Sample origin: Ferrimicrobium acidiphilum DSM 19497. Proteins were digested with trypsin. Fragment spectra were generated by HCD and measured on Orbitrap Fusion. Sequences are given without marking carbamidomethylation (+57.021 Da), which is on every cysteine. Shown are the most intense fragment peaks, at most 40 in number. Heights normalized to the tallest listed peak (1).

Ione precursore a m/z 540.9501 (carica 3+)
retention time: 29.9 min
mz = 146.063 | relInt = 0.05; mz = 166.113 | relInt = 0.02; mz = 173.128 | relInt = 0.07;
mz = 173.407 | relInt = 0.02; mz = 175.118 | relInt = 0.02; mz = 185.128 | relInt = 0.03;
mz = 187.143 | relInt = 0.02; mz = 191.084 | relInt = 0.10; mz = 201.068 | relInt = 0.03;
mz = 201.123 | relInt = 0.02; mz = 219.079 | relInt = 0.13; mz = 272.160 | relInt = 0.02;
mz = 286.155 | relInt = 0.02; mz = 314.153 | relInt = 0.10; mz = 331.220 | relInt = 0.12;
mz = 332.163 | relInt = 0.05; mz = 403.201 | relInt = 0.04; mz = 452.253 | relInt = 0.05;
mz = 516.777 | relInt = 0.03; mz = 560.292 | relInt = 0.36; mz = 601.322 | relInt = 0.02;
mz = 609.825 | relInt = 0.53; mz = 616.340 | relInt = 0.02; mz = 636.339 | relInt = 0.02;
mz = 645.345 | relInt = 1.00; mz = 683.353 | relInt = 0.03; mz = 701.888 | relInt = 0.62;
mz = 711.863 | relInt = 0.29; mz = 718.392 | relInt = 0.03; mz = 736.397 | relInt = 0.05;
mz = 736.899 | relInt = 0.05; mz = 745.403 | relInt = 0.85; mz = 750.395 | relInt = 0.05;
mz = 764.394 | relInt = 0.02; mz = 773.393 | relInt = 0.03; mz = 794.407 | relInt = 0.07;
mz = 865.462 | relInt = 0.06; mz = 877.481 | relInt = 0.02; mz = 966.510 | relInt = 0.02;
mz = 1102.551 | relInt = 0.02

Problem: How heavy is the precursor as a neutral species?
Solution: Result 1619.828 Da; calc: (m/z − 1.00728) × 3.

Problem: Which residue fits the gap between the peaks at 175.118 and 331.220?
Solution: The two peaks differ by 156.102; this matches arginine (R), residue mass 156.101.

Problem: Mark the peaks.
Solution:
175.12,y1
331.22,y2
166.11,y2++
452.25,y8++
516.78,y9++
560.29,y10++
609.83,y11++
645.35,y12++
701.89,y13++
745.40,y14++
219.08,b2
332.16,b3
403.20,b4
773.39,y7-NH3
1102.55,y10-NH3
636.34,y12-H2O++
736.40,y14-H2O++
736.90,y14-NH3++
201.07,b2-H2O
314.15,b3-H2O
191.08,a2
173.13,int. SI-CO
185.13,int. IA
201.12,int. SI
272.16,int. SIA

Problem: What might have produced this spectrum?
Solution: MSIAVSELTSGVDRR (0.99)

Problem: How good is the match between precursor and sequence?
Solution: The mass error is -1.0 ppm, as the calculated m/z is 540.9506.

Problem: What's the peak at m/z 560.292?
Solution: m/z 560.292 is labelled y10++, which refers to the last 10 residues (SELTSGVDRR), charge 2+.